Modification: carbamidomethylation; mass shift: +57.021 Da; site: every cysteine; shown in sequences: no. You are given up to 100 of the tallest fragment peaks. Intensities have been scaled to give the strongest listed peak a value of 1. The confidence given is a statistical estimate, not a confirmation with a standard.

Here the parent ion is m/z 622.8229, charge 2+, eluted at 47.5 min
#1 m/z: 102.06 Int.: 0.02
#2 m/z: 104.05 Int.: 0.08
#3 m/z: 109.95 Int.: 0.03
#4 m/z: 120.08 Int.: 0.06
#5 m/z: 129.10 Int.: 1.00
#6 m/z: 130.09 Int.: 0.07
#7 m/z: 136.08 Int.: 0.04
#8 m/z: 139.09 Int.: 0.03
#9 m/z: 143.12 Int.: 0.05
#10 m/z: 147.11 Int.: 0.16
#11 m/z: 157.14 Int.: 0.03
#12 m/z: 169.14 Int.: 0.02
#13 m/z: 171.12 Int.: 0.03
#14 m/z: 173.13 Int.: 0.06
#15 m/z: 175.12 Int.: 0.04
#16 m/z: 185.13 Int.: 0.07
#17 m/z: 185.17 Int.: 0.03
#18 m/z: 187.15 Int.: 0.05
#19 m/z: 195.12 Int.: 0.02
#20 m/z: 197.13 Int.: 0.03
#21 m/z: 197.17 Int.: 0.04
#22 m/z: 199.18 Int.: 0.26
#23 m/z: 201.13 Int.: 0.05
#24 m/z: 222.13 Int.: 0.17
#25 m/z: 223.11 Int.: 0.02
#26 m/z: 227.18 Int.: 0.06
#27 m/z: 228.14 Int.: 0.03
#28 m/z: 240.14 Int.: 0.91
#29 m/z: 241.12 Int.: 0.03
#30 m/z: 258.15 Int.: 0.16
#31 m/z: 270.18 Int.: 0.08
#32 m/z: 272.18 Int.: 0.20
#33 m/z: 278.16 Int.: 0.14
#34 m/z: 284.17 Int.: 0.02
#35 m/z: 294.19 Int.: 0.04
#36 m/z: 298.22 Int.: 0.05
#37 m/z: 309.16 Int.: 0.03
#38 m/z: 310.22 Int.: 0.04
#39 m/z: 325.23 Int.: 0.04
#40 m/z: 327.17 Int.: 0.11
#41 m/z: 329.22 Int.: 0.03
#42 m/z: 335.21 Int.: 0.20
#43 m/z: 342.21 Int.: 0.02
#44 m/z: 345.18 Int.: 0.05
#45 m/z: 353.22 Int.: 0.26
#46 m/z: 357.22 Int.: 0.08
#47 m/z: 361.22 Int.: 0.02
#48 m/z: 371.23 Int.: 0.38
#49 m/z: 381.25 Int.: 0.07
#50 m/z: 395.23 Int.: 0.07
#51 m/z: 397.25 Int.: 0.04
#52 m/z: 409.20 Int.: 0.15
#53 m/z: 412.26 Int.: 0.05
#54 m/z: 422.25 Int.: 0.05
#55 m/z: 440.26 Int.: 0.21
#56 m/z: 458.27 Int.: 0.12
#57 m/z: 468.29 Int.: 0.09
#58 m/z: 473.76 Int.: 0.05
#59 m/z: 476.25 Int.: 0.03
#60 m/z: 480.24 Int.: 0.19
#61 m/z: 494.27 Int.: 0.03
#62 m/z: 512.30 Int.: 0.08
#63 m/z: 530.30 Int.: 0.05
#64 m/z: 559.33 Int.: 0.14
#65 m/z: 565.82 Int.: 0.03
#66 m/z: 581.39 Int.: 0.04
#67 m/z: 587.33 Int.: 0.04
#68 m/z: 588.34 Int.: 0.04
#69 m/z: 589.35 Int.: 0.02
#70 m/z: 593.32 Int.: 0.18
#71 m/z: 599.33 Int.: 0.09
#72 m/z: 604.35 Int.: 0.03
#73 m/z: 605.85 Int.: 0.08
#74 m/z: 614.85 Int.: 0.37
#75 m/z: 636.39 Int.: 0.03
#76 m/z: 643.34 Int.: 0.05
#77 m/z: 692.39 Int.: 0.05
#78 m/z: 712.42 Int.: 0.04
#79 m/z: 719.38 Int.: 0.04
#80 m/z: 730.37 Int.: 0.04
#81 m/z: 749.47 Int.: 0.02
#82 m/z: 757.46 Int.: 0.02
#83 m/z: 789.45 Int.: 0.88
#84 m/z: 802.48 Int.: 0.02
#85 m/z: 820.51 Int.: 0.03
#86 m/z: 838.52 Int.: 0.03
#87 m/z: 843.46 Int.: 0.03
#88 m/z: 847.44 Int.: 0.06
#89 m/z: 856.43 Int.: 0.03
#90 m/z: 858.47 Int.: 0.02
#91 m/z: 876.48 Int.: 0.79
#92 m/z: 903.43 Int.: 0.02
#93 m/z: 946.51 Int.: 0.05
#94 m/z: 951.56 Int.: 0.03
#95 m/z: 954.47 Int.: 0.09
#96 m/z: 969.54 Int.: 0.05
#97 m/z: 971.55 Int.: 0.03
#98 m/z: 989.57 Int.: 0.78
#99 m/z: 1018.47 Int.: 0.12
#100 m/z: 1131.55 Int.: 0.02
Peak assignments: [(129.10, "y1-H2O"), (199.18, "a2"), (147.11, "y1"), (1018.47, "y8"), (954.47, "y8-CH4SO"), (104.05, "imm M"), (130.09, "y1-NH3"), (120.08, "imm F"), (227.18, "b2"), (294.19, "y2"), (136.08, "imm Y"), (494.27, "y4"), (476.25, "y4-H2O"), (342.21, "b3"), (903.43, "y7"), (102.06, "imm E"), (1131.55, "y9")]
Putative IDs:
- IIDYM[+15.9949]VAEFK [90%]
Calculated monoisotopic mass: 1243.6159 Da | Intensity explained: 19% | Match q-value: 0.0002 | Observed mass: 1243.631 Da | Residues whose order the peaks leave open: Y4-V6, A7-E8

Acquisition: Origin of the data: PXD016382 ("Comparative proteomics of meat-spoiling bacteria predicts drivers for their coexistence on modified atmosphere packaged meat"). Cells lysed in 8 M urea by bead beating, reduced (DTT), alkylated (chloroacetamide), trypsin digested, desalted; nanoLC C18 50 min gradient on Q Exactive HF-X, DDA, HCD, positive mode, label-free quantification. Experimental condition: material: bacterial cells; medium: meat simulation medium; time: exponential growth phase. Proteolysis was carried out with trypsin. Acquisition: HCD on Q Exactive HF-X.